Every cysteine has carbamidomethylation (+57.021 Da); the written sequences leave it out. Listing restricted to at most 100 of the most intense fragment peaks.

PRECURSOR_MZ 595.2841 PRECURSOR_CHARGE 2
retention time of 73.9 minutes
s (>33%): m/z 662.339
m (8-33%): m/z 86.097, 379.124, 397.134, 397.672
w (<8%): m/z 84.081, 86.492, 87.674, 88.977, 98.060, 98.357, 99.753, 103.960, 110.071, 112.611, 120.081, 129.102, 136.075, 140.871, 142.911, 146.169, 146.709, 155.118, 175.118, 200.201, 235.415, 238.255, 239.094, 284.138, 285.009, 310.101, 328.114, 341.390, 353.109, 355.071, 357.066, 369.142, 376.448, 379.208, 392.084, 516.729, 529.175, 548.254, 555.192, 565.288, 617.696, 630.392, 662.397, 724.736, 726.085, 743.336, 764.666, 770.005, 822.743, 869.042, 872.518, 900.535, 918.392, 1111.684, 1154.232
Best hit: [Gln->pyro-Glu]-QDTSIPWGFR
Reliability: high, 99%
Elemental formula: C55H76N14O16
Monoisotopic mass: 1188.5564 Da
Precursor error: -2.3 ppm
Backbone bonds with an ion: 5 of 9
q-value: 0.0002
Protein match: Putative pdz and lim domain protein (G4VPH8)
Protein positions: 13-22
Matched peaks:
immonium L/I: 86.097
immonium F: 120.081
y1: 175.118
int(PW): 284.138
b3-H2O: 310.101
b3: 328.114
y3: 379.208
b4-H2O: 397.134
y4: 565.288
y5: 662.339

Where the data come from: Organism(s): Schistosoma mansoni. The sample: material: esophageal fragment of adult worm; time: adult, 45 days after mouse infection. Digestion of the proteins employed trypsin. The instrument was Q Exactive HF.